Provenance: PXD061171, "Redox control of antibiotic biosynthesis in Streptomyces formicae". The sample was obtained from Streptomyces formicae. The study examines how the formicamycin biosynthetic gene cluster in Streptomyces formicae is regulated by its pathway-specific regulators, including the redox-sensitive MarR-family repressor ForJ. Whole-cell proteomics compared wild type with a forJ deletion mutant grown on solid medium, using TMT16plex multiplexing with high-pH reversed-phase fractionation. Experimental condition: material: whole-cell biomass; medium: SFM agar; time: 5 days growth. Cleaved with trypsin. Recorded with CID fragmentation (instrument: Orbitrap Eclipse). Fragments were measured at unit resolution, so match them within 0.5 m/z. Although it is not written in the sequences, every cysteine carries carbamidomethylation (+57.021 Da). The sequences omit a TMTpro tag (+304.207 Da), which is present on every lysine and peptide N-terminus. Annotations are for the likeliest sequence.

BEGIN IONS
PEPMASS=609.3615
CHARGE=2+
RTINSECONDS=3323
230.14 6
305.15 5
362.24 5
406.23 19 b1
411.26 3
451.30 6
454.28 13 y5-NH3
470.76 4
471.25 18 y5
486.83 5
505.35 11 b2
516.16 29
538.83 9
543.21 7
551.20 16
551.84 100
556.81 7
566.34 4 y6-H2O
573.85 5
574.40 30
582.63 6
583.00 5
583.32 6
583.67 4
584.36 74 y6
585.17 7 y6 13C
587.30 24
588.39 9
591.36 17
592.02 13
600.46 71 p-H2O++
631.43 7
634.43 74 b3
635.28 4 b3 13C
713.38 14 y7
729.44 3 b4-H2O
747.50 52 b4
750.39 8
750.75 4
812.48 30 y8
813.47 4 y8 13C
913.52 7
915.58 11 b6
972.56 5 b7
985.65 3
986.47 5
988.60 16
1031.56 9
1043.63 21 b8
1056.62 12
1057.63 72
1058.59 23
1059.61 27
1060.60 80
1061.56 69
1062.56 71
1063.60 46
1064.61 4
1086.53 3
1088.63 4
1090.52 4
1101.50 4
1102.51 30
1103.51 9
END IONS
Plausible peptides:
#1 TVELPAGAR [almost certain, 99%]
PTMs: only the fixed ones
Calculated mass: 1216.7100 Da
Precursor error: -1.3 ppm
Taxon: Streptomyces formicae
Neutral mass: 1216.708 Da
Stretches of unproven order: P5-A6